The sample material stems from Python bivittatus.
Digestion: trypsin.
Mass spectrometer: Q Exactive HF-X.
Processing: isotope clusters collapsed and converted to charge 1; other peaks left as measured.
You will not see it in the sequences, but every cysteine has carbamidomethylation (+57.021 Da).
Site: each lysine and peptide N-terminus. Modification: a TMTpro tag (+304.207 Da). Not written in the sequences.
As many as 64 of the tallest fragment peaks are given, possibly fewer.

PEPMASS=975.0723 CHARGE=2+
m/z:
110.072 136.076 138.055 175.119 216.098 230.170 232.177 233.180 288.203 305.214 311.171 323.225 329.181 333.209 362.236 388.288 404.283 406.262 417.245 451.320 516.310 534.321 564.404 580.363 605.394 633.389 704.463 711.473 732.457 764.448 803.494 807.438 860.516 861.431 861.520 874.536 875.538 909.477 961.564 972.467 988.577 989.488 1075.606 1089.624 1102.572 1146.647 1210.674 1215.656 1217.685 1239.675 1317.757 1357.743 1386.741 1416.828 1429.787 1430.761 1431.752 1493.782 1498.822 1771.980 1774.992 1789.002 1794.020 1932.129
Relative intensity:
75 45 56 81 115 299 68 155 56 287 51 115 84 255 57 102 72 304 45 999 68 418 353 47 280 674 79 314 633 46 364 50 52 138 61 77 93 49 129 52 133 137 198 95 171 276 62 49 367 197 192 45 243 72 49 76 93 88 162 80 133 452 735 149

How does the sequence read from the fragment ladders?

Since the precursor at m/z 975.0723 has charge 2+, its neutral mass is 1948.130 Da.

Starting from water plus a proton (19.018), the y series reads from the C-terminus:
y1 451.320: +432.302 = K(+304.21)
y2 564.404: +113.084 = L/I
y3 711.473: +147.069 = F
y4 874.536: +163.063 = Y
y5 988.577: +114.041 = N
y6 1089.624: +101.047 = T
y7 1146.647: +57.023 = G
y8 1217.685: +71.038 = A
Intact peptide (MH+) less the final y ion: 731.45 = unidentified residues

b series from the N-terminal end, starting value H+ (1.007):
b1 406.262: +405.255 = T with the terminal +304.21
b2 534.321: +128.059 = Q
b3 633.389: +99.068 = V
b4 732.457: +99.068 = V
b5 803.494: +71.037 = A
b6 860.516: +57.022 = G
b7 961.564: +101.048 = T
b8 1075.606: +114.042 = N
b? 1498.822: +423.216 = unidentified residues
Delta mass, final b ion to full peptide (MH+ minus water): 432.30 = K(+304.21)

The matched peptide is TQVVAGTNYFIK, calculated mass 1948.128 Da. These steps cannot tell L from I.

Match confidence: 99%
Labelled peaks: 136.076 imm. Y, 216.098 TN internal, 305.214 intact tag, 329.181 VAGT internal, 406.262 b1, 451.320 y1, 516.310 b2-H2O, 534.321 b2, 564.404 y2, 605.394 a3, 633.389 b3, 704.463 a4, 711.473 y3, 732.457 b4, 803.494 b5, 860.516 b6, 874.536 y4, 961.564 b7, 988.577 y5, 1075.606 b8, 1089.624 y6, 1146.647 y7, 1217.685 y8, 1498.822 b11